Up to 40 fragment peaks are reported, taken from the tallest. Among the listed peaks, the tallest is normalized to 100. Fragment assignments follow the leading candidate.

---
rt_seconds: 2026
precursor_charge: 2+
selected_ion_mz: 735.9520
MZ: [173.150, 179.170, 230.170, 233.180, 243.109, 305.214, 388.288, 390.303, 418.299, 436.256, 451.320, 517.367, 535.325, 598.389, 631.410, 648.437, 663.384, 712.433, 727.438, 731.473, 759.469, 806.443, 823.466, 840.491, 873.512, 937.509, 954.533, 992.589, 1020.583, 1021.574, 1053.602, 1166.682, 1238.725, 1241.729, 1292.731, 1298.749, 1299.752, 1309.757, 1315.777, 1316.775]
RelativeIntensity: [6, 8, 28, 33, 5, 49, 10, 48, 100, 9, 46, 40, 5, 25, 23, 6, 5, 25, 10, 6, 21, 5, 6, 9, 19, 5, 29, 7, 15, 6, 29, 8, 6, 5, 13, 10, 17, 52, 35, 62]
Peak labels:
mz,ion
243.109,internal NQ
305.214,whole tag
390.303,a1
418.299,b1
451.320,y1
517.367,b2
598.389,y2
631.410,b3
712.433,y3
727.438,p-NH3(2+)
731.473,a4
759.469,b4
823.466,y4-NH3
840.491,y4
873.512,b5
937.509,y5-NH3
954.533,y5
992.589,a6
1020.583,b6
1053.602,y6
Rank 1: (tmtpro)-IVNQNFK(tmtpro)
Match confidence: 99%
Also possible: n/a
Calculated monoisotopic mass: 1469.8851 Da | Precursor mass error: +2.9 ppm | Matched intensity: 61% | Cleavages seen: 6 of 6 | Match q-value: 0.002 | From protein: Structural maintenance of chromosomes protein 4 (SMC4, Q9NTJ3) | Protein positions: 87-93 | Organism: Homo sapiens | Precursor neutral mass: 1469.889 Da | Peptide ends: one end was not made by the enzyme | Residues the ladder does not order: none

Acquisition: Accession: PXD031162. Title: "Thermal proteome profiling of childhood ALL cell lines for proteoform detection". The sample was taken from Homo sapiens. Experimental condition: material: cells; health: childhood B cell precursor acute lymphoblastic leukemia; extract: soluble protein after heat treatment; fraction: 56. Proteolysis was carried out with trypsin. Peptides were fragmented with HCD and the spectra were recorded on Q Exactive HF.